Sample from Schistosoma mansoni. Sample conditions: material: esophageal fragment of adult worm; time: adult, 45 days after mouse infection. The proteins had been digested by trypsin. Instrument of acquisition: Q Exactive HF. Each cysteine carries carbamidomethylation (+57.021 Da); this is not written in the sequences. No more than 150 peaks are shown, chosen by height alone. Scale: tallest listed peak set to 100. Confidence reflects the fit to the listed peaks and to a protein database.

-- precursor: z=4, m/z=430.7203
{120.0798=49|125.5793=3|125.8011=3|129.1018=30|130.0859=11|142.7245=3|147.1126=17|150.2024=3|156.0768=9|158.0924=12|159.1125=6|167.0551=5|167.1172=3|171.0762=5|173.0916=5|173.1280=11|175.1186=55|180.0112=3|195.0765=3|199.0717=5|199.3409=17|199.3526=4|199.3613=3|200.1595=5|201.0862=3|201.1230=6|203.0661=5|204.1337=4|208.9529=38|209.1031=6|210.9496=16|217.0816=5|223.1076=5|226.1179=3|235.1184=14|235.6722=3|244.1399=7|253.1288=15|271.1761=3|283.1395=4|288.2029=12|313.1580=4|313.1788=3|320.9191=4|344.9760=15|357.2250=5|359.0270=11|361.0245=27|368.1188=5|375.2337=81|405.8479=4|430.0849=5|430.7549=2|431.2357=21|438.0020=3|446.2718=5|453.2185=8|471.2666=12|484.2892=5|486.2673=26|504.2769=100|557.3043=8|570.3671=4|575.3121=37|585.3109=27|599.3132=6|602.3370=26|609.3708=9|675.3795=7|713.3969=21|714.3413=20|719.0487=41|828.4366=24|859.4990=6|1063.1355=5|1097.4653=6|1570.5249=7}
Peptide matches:
1. SRLNNKDSETAESIR, 0.99
Calculated mass: 1718.8547 Da
Bond coverage: 11 of 14
From protein: Putative heat shock protein 70 (Hsp70) (A0A3Q0KK62)
Protein positions: 597-611
Taxon: Schistosoma mansoni
Measured neutral mass: 1718.852 Da
Order not shown by the fragments: S1-R2, S8-T10
What each peak is: 175.1186: y1, 288.2029: y2, 375.2337: y3, 504.2769: y4, 575.3121: y5, 244.1399: b2, 357.2250: b3, 471.2666: b4, 585.3109: b5, 713.3969: b6, 828.4366: b7, 158.0924: y1-NH3, 271.1761: y2-NH3, 486.2673: y4-H2O, 557.3043: y5-H2O, 173.0916: internal TA, 173.1280: internal SI-CO, 199.0717: internal SE-H2O, 201.0862: internal AE, 201.1230: internal SI, 203.0661: internal DS, 217.0816: internal SE